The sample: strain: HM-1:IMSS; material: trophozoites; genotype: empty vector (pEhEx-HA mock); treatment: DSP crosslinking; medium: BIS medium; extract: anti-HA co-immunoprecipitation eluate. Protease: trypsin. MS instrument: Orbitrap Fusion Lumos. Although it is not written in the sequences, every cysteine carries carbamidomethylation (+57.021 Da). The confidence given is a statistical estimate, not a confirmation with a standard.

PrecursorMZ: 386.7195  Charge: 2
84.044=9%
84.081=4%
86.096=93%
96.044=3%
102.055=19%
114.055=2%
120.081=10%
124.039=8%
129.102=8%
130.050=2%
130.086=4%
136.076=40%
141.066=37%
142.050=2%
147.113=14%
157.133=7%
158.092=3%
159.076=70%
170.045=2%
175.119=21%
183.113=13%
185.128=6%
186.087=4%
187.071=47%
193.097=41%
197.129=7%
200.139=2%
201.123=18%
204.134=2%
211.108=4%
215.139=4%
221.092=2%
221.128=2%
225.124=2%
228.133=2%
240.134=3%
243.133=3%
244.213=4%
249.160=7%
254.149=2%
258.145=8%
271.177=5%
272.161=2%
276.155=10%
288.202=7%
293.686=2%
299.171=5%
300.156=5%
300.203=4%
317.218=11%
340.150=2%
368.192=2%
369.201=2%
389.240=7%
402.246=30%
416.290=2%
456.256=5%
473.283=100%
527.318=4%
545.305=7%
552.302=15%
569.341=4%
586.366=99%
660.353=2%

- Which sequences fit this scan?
  GELANLR (firm)

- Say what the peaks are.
    84.04 imm E-H2O
  86.10 imm L/I
  102.06 imm E
  157.13 int(LA-CO)
  158.09 y1-NH3
  159.08 a2
  175.12 y1
  185.13 int(LA)
  186.09 int(AN)
  187.07 b2
  200.14 int(NL-CO)
  215.14 int(EL-CO)
  225.12 int(EL-H2O)
  228.13 int(NL)
  243.13 int(EL)
  271.18 y2-NH3
  272.16 a3
  288.20 y2
  293.69 y5 2+
  299.17 int(LAN)
  300.16 b3
  402.25 y3
  456.26 y4-NH3
  473.28 y4
  569.34 y5-NH3
  586.37 y5

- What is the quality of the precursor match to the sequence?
  The m/z calculates to 386.7192, so the error is +0.7 ppm.